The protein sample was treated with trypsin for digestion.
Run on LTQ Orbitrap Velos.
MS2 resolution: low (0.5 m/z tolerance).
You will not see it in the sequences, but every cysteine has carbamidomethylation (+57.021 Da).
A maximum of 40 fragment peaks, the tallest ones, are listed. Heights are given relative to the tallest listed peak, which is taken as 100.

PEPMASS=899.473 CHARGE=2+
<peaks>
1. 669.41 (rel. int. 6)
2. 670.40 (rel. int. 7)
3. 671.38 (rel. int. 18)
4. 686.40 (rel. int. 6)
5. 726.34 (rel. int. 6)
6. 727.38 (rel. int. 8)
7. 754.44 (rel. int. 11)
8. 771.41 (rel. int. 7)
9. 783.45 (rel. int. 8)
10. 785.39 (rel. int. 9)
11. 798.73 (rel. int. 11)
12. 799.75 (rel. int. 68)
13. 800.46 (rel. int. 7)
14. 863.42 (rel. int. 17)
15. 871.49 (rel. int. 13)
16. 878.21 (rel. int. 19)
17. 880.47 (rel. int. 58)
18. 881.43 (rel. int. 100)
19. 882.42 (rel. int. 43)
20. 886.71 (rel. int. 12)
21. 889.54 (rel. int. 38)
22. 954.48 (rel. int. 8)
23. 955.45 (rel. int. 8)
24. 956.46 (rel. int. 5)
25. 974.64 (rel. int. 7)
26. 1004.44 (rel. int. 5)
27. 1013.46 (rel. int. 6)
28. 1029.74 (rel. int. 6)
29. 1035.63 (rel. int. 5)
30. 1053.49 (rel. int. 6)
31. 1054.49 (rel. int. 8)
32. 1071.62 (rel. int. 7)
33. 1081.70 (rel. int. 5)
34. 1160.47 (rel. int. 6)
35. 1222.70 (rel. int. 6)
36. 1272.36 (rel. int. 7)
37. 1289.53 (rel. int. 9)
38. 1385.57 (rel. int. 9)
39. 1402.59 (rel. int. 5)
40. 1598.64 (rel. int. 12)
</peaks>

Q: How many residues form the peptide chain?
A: The peptide has 15 residues.

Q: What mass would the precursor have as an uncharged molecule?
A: Computed: 1796.931 Da. Method: (m/z − 1.00728) × 2.

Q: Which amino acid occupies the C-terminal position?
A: It is lysine (K).

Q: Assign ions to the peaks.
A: 754.44: y(6), 1013.46: y(8), 1160.47: y(9), 1289.53: y(10), 1402.59: y(11), 1598.64: y(13), 799.75: y(13)(2+), 785.39: b(7), 1385.57: b(12)

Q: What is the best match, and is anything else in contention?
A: AQPVIEFVCEVLDFK[+4.0251] (confident)